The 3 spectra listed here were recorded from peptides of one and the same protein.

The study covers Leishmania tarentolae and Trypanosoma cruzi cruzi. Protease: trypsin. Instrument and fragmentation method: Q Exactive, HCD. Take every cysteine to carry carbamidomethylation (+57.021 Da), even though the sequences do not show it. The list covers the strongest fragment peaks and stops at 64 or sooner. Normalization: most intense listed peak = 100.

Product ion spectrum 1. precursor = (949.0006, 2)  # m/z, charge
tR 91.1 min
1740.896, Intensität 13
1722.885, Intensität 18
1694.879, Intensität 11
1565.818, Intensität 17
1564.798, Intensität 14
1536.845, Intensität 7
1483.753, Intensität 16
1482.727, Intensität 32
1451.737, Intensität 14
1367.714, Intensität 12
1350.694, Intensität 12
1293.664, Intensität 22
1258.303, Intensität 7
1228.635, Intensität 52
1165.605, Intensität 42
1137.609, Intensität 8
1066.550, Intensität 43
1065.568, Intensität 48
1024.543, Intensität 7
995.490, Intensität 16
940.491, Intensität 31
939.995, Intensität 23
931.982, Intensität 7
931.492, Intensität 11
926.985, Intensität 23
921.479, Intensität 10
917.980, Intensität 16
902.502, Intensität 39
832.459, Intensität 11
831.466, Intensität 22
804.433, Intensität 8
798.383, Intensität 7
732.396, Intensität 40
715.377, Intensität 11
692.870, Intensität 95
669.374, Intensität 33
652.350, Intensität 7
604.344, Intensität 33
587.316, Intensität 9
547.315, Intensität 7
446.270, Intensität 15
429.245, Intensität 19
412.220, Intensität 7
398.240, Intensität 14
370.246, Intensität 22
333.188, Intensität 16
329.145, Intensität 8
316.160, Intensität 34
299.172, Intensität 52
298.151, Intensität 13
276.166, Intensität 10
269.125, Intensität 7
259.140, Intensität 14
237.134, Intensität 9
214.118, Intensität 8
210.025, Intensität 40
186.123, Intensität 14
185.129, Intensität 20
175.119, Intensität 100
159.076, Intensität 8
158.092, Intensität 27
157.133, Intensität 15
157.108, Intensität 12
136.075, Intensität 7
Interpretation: LANVDRYYAVQGTLGTR - secure, 99%
Fragment ions:
y(1): 175.119
y(2): 276.166
y(3): 333.188
y(4): 446.270
y(5): 547.315
y(6): 604.344
y(7): 732.396
y(8): 831.466
y(9): 902.502
y(10): 1065.568
y(11): 1228.635
y(12)^2: 692.870
b(2): 185.129
b(3): 299.172
b(4): 398.240
b(6): 669.374
b(8): 995.490
b(9): 1066.550
b(10): 1165.605
b(11): 1293.664
b(12): 1350.694
b(13): 1451.737
b(14): 1564.798
b(16): 1722.885
y(1)-18: 157.108
y(1)-17: 158.092
y(2)-17: 259.140
y(3)-17: 316.160
y(4)-17: 429.245
y(6)-17: 587.316
y(7)-17: 715.377
y(12)-17: 1367.714
y(13)-17: 1482.727
y(15)-18: 1694.879
b(6)-17: 652.350
a(2): 157.133
a(4): 370.246
a(10): 1137.609
precursor-18^2: 939.995
precursor-17^2: 940.491
internal-GT: 159.076
internal-NV-28: 186.123
internal-NV: 214.118
internal-NVD: 329.145
imm. Y: 136.075

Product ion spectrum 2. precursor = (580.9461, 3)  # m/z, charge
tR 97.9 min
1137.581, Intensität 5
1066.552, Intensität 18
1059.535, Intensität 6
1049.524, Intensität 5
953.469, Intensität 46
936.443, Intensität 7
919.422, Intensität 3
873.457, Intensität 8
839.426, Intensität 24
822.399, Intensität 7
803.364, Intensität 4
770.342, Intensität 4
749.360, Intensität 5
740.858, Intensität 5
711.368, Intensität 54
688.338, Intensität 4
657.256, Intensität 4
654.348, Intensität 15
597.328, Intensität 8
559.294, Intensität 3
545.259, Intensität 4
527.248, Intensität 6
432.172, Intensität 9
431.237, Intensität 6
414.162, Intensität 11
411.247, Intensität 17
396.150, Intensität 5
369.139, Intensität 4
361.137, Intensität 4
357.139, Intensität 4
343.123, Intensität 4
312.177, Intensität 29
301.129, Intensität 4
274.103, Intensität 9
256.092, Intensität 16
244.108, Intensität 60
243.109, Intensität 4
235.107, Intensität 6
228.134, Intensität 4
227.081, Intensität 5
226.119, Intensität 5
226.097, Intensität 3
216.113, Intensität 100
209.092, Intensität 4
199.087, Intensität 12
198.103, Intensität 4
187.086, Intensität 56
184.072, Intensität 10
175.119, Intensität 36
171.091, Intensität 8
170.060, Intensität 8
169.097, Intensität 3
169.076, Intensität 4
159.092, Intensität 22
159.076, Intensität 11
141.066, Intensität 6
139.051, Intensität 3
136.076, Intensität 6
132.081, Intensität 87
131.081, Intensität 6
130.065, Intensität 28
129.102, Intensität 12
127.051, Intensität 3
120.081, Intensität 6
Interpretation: GWGTDSALNQGGWVHR - secure, 98%
Fragment ions:
y(1): 175.119
y(2): 312.177
y(3): 411.247
y(4): 597.328
y(5): 654.348
y(6): 711.368
y(7): 839.426
y(8): 953.469
y(9): 1066.552
y(10): 1137.581
y(14)^2: 749.360
b(2): 244.108
b(3): 301.129
y(7)-17: 822.399
y(8)-17: 936.443
y(9)-17: 1049.524
b(2)-18: 226.097
b(7)-18: 657.256
b(8)-18: 770.342
a(2): 216.113
internal-GT-28: 131.081
internal-GT-18: 141.066
internal-GT: 159.076
internal-LN: 228.134
internal-NQ: 243.109
internal-GTD-18: 256.092
internal-GTD: 274.103
internal-GTDS: 361.137
imm. W: 159.092

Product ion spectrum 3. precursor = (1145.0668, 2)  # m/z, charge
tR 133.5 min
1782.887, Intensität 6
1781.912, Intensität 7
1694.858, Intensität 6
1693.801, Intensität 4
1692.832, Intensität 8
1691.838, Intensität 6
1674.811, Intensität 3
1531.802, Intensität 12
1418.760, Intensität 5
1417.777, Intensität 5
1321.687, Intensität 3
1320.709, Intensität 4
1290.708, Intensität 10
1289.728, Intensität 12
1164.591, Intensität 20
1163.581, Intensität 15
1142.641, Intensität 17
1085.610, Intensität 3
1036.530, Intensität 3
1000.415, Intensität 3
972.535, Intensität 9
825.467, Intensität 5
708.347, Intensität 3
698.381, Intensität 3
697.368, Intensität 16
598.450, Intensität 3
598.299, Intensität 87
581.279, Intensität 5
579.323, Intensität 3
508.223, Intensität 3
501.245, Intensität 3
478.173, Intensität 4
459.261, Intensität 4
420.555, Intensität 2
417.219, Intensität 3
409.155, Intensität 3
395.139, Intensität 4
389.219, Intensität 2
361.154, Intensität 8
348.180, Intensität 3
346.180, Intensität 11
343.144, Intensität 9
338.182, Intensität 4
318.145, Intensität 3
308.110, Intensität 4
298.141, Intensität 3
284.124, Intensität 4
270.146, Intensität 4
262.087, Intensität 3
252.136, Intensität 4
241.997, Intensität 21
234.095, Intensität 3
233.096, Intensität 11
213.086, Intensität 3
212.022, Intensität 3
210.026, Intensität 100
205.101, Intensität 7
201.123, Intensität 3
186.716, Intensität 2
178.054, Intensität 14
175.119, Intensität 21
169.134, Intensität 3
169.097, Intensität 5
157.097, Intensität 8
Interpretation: VTCFSYNQFGLFKVPYYR - secure, 99%
Fragment ions:
y(1): 175.119
y(2): 338.182
y(3): 501.245
y(4): 598.299
y(5): 697.368
y(6): 825.467
y(7): 972.535
y(8): 1085.610
y(9): 1142.641
y(10): 1289.728
y(11): 1417.777
y(12): 1531.802
y(13): 1694.858
y(14): 1781.912
b(2): 201.123
b(3): 361.154
b(4): 508.223
b(8): 1000.415
b(14): 1691.838
y(4)-17: 581.279
b(3)-18: 343.144
b(14)-17: 1674.811
internal-TC: 262.087
internal-CF: 308.110
internal-CFS: 395.139
internal-TCF: 409.155
b(14) 13C: 1692.832

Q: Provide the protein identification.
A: Uncharacterized protein (LtaPh_0704600, A0A640K9I7, Leishmania tarentolae).

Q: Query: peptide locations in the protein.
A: VTCFSYNQFGLFKVPYYR (71-88), LANVDRYYAVQGTLGTR (89-105), GWGTDSALNQGGWVHR (136-151).

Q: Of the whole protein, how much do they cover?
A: Sequence coverage: 51/166 residues, 31%.